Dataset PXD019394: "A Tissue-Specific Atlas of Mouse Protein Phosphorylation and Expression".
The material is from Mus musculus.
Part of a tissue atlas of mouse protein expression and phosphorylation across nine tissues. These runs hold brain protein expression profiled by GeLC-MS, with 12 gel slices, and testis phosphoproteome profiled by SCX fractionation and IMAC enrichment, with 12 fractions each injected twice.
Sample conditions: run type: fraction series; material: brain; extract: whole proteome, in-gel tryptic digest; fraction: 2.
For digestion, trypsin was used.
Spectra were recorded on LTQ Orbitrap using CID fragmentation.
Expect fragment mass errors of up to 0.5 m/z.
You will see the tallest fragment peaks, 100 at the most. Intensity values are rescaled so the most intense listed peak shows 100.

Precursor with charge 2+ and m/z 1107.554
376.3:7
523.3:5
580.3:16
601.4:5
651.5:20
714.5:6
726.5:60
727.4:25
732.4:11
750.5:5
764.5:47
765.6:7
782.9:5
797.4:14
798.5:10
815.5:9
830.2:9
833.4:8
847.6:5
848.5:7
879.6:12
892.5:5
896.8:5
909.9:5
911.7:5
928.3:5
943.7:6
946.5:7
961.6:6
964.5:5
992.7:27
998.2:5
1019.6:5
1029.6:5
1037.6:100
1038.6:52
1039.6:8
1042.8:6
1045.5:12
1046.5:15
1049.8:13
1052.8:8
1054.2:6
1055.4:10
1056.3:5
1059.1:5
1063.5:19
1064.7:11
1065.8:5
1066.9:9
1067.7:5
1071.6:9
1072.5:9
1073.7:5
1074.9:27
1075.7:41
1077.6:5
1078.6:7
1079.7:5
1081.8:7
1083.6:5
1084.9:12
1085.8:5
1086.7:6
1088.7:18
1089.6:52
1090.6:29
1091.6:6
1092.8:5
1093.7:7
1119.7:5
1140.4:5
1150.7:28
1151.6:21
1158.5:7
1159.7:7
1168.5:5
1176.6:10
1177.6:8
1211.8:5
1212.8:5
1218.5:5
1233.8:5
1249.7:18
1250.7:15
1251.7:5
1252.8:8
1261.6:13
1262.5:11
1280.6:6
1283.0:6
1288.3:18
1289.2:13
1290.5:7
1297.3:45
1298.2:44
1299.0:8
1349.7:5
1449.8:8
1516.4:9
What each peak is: y10 1037.6; y10 iso1 1038.6; b7 764.5; y11 1150.7; y11 iso1 1151.6; b10 1063.5; y12 1249.7; y12 iso1 1250.7; y20 2+ 1049.8; b10-H2O 1045.5; b10 iso1 1064.7; b11 1176.6; b11 iso1 1177.6; b9-H2O 946.5; b11-H2O 1158.5; b7 iso1 765.6; b11-H2O iso1 1159.7; b9 964.5; y10-H2O 1019.6
Sequences that fit:
1. DSAM(ox)IDDTVVIPSHQVSALAK as its M+1 isotope: 0.85
Molecular formula: C94H157N25O34S; Calculated mass: 2212.1045 Da; Share of listed intensity explained: 31%; Backbone bonds with an ion: 5 of 20; From protein: Ankyrin-2 (Ank2, Q8C8R3); Neutral mass: 2213.093 Da (M+1 peak); Residues the ladder does not order: S2-D7, T8-V9, P12-K21